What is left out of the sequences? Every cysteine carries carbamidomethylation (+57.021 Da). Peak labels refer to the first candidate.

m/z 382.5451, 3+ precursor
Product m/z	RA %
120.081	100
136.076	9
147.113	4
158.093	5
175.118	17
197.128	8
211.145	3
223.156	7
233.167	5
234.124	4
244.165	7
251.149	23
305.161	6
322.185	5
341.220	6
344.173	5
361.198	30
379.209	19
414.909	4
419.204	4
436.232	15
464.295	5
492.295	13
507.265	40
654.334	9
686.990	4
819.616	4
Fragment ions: 120.081 is F immonium, 507.265 is y4, 361.198 is b3-H2O, 251.149 is b2, 379.209 is b3, 175.118 is y1, 436.232 is y3, 492.295 is b4, 654.334 is y5, 223.156 is a2, 305.161 is y2-NH3, 464.295 is a4, 322.185 is y2, 158.093 is y1-NH3, 419.204 is y3-NH3
Leading candidate: HLQLFANFR (almost certain, 99%)
PTMs: none
Formula: C54H80N16O12
Theoretical neutral mass: 1144.6142 Da
Precursor error: -0.6 ppm
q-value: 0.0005
Organism: Cupriavidus metallidurans

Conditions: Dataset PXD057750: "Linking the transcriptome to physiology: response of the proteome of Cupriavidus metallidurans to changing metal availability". Sample origin: Cupriavidus metallidurans CH34. Sample conditions: medium: Tris-buffered mineral salt medium with sodium gluconate. The digesting enzyme was trypsin. Acquired on Orbitrap Exploris 480 with HCD.